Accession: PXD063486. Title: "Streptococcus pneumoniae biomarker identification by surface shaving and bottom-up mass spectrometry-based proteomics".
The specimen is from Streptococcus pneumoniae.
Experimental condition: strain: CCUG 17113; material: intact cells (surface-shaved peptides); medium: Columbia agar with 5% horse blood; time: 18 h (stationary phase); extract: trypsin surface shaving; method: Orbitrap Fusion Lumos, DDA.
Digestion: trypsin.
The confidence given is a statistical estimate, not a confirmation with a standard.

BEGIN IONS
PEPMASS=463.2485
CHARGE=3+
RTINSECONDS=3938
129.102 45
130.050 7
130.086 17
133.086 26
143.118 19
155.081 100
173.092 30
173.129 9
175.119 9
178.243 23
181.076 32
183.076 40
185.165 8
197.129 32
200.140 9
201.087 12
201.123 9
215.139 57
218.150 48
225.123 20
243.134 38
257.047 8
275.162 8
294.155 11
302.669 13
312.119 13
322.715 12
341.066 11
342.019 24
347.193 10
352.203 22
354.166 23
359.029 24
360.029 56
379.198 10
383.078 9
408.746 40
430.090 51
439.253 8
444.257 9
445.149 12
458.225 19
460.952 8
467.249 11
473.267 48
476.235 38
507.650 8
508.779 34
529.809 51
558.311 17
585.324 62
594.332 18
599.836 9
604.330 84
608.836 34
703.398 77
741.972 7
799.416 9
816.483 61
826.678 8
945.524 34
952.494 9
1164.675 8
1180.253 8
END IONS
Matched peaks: {"y(2)": 218.150, "y(3)": 347.193, "y(4)": 476.235, "y(5)": 604.330, "y(5) 2+": 302.669, "y(6)": 703.398, "y(6) 2+": 352.203, "y(7)": 816.483, "y(7) 2+": 408.746, "y(8)": 945.524, "y(8) 2+": 473.267, "y(9) 2+": 529.809, "y(10) 2+": 594.332, "b(2)": 201.087, "y(1)-H2O": 129.102, "y(1)-NH3": 130.086, "y(2)-H2O": 200.140, "y(2)-NH3": 201.123, "y(4)-H2O": 458.225, "y(5)-NH3 2+": 294.155, "y(10)-H2O 2+": 585.324, "b(2)-H2O": 183.076, "b(3)-H2O": 312.119, "a(2)": 173.092, "int EL-CO": 215.139, "int EL-H2O": 225.123, "int EL": 243.134}
Interpretation: EAELELVKEEAK 0.99
Monoisotopic mass: 1386.7242 Da; Error: -0.4 ppm; Residues the ladder does not order: E1-A2, A11-K12